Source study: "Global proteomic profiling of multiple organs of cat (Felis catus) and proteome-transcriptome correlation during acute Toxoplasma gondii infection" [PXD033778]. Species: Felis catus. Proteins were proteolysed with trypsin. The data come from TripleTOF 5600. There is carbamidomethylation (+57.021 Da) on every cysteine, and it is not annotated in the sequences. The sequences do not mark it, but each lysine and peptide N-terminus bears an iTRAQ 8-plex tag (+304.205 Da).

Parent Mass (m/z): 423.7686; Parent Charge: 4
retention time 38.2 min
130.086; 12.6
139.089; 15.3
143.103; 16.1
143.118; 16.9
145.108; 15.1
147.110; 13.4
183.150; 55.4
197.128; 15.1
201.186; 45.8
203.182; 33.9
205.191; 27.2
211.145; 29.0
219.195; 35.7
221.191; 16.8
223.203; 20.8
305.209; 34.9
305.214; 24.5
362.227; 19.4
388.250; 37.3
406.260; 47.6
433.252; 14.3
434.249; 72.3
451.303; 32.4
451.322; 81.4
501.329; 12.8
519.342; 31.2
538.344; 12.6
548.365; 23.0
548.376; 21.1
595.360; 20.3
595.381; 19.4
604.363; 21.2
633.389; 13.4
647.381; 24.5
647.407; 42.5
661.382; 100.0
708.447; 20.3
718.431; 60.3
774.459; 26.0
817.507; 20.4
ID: ELGGIPIIGSK (confidence 99%)
Calculated monoisotopic mass: 1691.0443 Da
Intensity explained: 40%
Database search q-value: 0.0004
Protein match: Armadillo repeat-containing domain-containing protein (LYPLA2, A0ABI7XYJ4)
Residues: 164-174
Residues the ladder does not order: L2-G3, P6-I7
Fragment annotation: {"y1": 451.322, "y2": 538.344, "y3": 595.381, "y4": 708.447, "b1": 434.249, "b3": 604.363, "b4": 661.382, "b5": 774.459, "a1": 406.260, "a2": 519.342, "a4": 633.389, "intact tag": 305.209}